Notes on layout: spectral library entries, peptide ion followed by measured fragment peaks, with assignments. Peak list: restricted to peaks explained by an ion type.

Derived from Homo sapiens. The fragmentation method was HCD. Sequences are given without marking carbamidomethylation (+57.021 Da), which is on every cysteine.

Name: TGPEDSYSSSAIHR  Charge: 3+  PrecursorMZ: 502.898
127.087 108 GP-28 internal
131.082 244 a(2)
136.076 585 imm(Y)
155.081 128 GP internal
159.076 272 b(2)
175.119 316 y(1)
199.107 204 PE-28 internal
227.103 260 PE internal
292.169 202 y(5)(2+)
312.177 540 y(2)
335.684 163 y(6)(2+)
342.129 355 PED internal
379.200 167 y(7)(2+)
425.261 584 y(3)
429.160 180 PEDS internal
450.209 999 y(12)(3+)
469.217 153 y(13)(3+)
496.299 590 y(4)
561.760 193 y(10)(2+)
583.330 790 y(5)
587.230 132 b(6)
592.224 107 PEDSY internal
617.277 193 y(11)-18(2+)
626.284 283 y(11)(2+)
670.361 775 y(6)
674.809 522 y(12)(2+)
703.320 194 y(13)(2+)
757.393 853 y(7)
920.455 229 y(8)
1007.494 173 y(9)
1122.512 191 y(10)
ID confidence: high

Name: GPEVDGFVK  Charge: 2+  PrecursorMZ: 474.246
120.081 167 imm(F)
127.087 999 a(2)
129.103 169 y(1)-18
130.087 170 y(1)-17
147.113 255 y(1)
155.082 799 b(2)
199.108 121 PE-28 internal
205.098 37 GF internal
211.108 53 EV-18 internal
227.103 165 PE internal
228.171 76 y(2)-18
229.119 48 EV internal
246.182 338 y(2)
256.129 111 a(3)
266.113 77 b(3)-18
272.125 57 VDG internal
284.125 393 b(3)
320.125 307 DGF internal
326.171 36 PEV internal
393.250 44 y(3)
419.193 212 VDGF internal
436.728 40 y(8)-18(2+)
445.734 175 y(8)(2+)
450.272 566 y(4)
565.299 469 y(5)
664.367 626 y(6)
775.399 310 y(7)-18
793.410 520 y(7)
ID confidence: high